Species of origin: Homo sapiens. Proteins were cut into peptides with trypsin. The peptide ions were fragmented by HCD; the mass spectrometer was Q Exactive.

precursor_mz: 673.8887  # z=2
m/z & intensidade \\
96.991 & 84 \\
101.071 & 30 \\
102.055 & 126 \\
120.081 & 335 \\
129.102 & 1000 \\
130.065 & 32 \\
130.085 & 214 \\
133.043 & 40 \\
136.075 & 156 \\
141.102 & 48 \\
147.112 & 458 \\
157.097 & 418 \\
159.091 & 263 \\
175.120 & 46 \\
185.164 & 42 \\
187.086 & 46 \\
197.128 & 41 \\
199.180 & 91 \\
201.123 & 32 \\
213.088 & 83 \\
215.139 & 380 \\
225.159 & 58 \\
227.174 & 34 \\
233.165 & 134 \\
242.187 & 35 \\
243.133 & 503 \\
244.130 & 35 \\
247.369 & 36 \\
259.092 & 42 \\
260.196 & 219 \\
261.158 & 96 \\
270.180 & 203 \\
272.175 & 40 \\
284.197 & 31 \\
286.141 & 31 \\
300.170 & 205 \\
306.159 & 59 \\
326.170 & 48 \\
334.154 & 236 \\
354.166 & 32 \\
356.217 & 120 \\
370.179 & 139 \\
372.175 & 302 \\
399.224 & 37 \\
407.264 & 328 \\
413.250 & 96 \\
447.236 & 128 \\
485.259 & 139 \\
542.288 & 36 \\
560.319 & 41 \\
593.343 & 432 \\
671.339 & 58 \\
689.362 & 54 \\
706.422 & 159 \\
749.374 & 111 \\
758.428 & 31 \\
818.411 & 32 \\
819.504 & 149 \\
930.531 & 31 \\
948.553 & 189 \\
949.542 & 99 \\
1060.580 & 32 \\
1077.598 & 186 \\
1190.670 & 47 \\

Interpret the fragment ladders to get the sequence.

The precursor sits at m/z 673.8887 with charge 2+, so the neutral mass is 1345.763 Da.

y ladder as read from the C-terminus, with water plus a proton (19.018) as the base:
y1 147.112: +128.094 = K
y2 260.196: +113.084 = L/I
y3 407.264: +147.068 = F
y4 593.343: +186.079 = W
y5 706.422: +113.079 = L/I
y6 819.504: +113.082 = L/I
y7 948.553: +129.049 = E
y8 1077.598: +129.045 = E
y9 1190.670: +113.072 = L/I
Difference between MH+ and the last y ion: 156.10 = possibly R, or G + V

b fragments, read from the N-terminus, starting with one proton (1.007):
b(n) 157.097: +156.090 = possibly R, or G + V
b(n) 270.180: +113.083 = L/I
b(n) 399.224: +129.044 = E

Reading, N- to C-terminus: <gap 156.090>LEELLWFLK (unresolved stretches are given as masses). Read L as L or I.

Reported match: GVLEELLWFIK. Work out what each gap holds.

156.090 Da is GV, whose residues add up to 156.090.
Total: 1345.765 Da calculated, 1345.763 Da from the precursor.

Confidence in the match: confident, 99%
Peaks accounted for: a2 (129.102), int. LE (243.133), y1 (147.112), y4 (593.343), b2 (157.097), int. LE-CO (215.139), imm F (120.081), y3 (407.264), int. LEE (372.175), imm W (159.091), int. WF (334.154), y2 (260.196), y1-NH3 (130.085), int. LW (300.170), b3 (270.180), y7 (948.553), y8 (1077.598), y5 (706.422), y6 (819.504), int. LEEL (485.259), int. FI-CO (233.165), int. LWF (447.236), imm E (102.055), int. ELL (356.217), int. LLW (413.250), int. FI (261.158), int. LL-CO (199.180), int. WF-CO (306.159), y9 (1190.670), int. EE (259.092), int. LLWF (560.319), int. LW-CO (272.175), b4 (399.224), a3 (242.187), int. LL (227.174), int. LEE-H2O (354.166)